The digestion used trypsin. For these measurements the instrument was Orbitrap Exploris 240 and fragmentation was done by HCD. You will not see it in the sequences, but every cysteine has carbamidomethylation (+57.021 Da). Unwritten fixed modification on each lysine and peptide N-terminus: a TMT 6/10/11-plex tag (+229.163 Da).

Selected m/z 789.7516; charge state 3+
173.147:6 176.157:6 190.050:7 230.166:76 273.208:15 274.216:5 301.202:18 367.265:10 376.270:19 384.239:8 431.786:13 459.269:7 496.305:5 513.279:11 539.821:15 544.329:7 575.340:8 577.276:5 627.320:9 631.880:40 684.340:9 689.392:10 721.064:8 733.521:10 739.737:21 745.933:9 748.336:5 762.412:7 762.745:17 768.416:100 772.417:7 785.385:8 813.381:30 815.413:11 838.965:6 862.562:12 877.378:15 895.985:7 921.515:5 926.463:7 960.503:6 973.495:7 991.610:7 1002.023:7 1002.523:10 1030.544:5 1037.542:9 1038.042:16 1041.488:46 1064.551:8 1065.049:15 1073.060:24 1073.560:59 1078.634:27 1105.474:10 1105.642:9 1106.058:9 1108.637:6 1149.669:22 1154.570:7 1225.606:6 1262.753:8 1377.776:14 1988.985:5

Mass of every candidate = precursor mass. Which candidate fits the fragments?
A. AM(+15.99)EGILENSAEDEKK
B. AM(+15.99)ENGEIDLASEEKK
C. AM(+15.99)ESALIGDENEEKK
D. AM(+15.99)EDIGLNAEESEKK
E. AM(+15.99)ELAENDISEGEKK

(B)
How many b and y ions does each candidate match? 9 for A, 23 for B, 12 for C, 11 for D and 9 for E.

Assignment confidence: 0.99
Peak identities:
- 230.166: cleaved tag
- 273.208: a1
- 301.202: b1
- 367.265: y2^2
- 376.270: y1
- 384.239: b2-CH4SO
- 431.786: y3^2
- 496.305: y4^2
- 513.279: b3-CH4SO
- 539.821: y5^2
- 575.340: y6^2
- 577.276: b3
- 627.320: b4-CH4SO
- 631.880: y7^2
- 684.340: b5-CH4SO
- 689.392: y8^2
- 733.521: y2
- 745.933: y9^2
- 748.336: b5
- 768.416: prec-CH4SO^3
- 813.381: b6-CH4SO
- 838.965: y11^2
- 862.562: y3
- 877.378: b6
- 895.985: y12^2
- 926.463: b7-CH4SO
- 960.503: y13^2
- 991.610: y4
- 1041.488: b8-CH4SO
- 1078.634: y5
- 1149.669: y6
- 1154.570: b9-CH4SO
- 1225.606: b10-CH4SO
- 1262.753: y7
- 1377.776: y8